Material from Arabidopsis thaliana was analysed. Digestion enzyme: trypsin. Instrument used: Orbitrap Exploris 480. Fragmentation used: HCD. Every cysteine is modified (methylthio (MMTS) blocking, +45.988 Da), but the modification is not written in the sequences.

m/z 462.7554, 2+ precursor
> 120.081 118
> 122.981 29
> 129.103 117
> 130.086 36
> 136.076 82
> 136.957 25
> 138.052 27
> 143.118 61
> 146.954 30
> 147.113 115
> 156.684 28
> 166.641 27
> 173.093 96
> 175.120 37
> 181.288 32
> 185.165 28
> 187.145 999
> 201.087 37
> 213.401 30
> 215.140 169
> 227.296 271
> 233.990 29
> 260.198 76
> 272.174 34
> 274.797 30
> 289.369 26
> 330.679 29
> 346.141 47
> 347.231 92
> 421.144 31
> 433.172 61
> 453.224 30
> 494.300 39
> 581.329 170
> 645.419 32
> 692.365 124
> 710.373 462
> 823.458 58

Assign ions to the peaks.
120.08: F immonium; 129.10: y(1)-H2O; 130.09: y(1)-NH3; 147.11: y(1); 187.15: a(2); 215.14: b(2); 260.20: y(2); 347.23: y(3); 494.30: y(4); 581.33: y(5); 692.37: y(6)-H2O; 710.37: y(6); 823.46: y(7)

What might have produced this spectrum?
- TLESFSLK: 0.99

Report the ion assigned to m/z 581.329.
Identity of m/z 581.329: y(5) - the last 5 residues (SFSLK), charge 1+.